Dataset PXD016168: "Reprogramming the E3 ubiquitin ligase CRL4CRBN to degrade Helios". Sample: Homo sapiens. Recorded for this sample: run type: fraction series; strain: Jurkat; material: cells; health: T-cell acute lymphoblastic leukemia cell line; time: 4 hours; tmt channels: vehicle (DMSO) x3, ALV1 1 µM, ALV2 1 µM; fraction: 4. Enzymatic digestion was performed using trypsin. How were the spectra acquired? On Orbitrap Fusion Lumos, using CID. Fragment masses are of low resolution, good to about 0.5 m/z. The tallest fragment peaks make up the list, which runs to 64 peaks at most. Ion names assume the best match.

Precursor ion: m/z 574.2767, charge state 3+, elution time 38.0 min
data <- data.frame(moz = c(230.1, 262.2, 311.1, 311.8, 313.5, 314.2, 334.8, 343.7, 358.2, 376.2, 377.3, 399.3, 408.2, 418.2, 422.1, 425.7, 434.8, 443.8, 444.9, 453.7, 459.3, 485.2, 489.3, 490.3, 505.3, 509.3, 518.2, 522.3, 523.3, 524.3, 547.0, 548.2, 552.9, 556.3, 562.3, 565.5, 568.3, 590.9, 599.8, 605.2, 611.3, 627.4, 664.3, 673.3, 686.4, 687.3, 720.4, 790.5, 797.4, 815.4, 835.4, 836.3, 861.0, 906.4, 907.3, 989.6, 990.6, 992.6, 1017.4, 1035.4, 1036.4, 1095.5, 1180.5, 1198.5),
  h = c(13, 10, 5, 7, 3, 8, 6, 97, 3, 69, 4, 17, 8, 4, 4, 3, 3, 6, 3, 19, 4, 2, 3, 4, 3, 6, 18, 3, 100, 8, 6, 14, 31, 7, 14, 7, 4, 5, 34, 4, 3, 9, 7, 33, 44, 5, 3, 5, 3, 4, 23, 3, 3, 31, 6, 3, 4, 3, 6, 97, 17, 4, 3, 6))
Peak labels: 262.2 = y2 2+, 343.7 = y3 2+, 358.2 = y1-H2O, 376.2 = y1, 377.3 = y1 13C, 408.2 = y4 2+, 418.2 = b5 2+, 443.8 = y5 2+, 453.7 = b6 2+, 490.3 = b2, 505.3 = y2-H2O, 518.2 = b7 2+, 523.3 = y2, 524.3 = y2 13C, 599.8 = b8 2+, 673.3 = b9 2+, 686.4 = y3, 687.3 = y3 13C, 720.4 = b4, 797.4 = y4-H2O, 815.4 = y4, 835.4 = b5, 836.3 = b5 13C, 906.4 = b6, 907.3 = b6 13C, 1017.4 = b7-H2O, 1035.4 = b7, 1036.4 = b7 13C, 1180.5 = b8-H2O, 1198.5 = b8
Candidates:
#1 [TMT6plex]-PYDDDAEYM[Oxidation]K[TMT6plex] (99%)
Modifications: a TMT 6/10/11-plex tag on the N-terminus, oxidation on M9 and a TMT 6/10/11-plex tag on K10 | Calculated monoisotopic mass: 1719.8067 Da | Error: +0.9 ppm | Matched intensity: 75% | Backbone bonds with an ion: 7 of 9 | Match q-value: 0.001 | Protein: Protein flightless-1 homolog (FLII, Q13045) | Position in protein: 1153-1162 | Taxon: Homo sapiens | Precursor neutral mass: 1719.808 Da